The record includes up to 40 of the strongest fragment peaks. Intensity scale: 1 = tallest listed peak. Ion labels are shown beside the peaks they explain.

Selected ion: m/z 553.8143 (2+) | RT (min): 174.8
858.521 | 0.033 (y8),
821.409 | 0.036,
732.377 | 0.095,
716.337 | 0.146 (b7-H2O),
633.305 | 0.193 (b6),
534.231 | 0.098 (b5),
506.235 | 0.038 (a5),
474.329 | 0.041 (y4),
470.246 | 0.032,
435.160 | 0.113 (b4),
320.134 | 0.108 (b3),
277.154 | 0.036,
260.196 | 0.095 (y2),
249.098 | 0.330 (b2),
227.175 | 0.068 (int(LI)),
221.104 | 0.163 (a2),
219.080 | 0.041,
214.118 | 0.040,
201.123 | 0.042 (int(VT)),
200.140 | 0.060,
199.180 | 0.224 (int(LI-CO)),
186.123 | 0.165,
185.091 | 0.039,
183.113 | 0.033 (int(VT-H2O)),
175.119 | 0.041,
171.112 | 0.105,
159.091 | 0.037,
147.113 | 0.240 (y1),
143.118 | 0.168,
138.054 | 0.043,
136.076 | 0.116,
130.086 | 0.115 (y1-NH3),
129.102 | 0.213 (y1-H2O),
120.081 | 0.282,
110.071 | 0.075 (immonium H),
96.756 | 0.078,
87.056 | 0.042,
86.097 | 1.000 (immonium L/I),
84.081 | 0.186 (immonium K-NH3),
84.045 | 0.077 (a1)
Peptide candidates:
1. [-17.0265]-QHADVVTLIK (very high)
Calculated monoisotopic mass: 1105.6132 Da
Intensity explained: 71%
Bonds covered: 7 of 9

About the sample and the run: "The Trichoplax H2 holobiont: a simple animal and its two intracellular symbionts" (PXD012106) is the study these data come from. The biological material was derived from Trichoplax sp. H2. Sample conditions: material: whole animals. Digest: trypsin. Mass spectrometer: Q Exactive. Fragmentation method: HCD.